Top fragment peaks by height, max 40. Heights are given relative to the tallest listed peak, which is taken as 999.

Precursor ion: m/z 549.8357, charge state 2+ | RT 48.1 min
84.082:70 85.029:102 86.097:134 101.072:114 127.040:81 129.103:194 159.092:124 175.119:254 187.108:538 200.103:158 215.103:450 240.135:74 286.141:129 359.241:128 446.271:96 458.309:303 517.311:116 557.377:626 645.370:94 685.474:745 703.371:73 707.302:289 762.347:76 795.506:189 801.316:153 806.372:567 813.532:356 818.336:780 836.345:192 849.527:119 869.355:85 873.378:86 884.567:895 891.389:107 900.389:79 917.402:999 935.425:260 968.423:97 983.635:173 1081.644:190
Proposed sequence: DVAQKVVALR 99%
Chemical formula: C48H87N15O14
Theoretical neutral mass: 1097.6557 Da
Error: +1.0 ppm
Share of listed intensity explained: 49%
Organism: Homo sapiens
Neutral mass: 1097.657 Da
Peak labels:
884.567	y8
685.474	y6
557.377	y5
187.108	a2
215.103	b2
813.532	y7
458.309	y4
175.119	y1
983.635	y9
200.103	AQ internal
86.097	Imm-L/I
286.141	b3
359.241	y3
101.072	Imm-Q
84.082	Imm-K-NH3

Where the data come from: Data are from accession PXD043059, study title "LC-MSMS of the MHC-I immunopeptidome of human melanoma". The sample material stems from Homo sapiens. Sample details: extract: MHC class I immunoprecipitated peptides. No protease digestion was performed before the peptides were measured. The instrument used was orbitrap.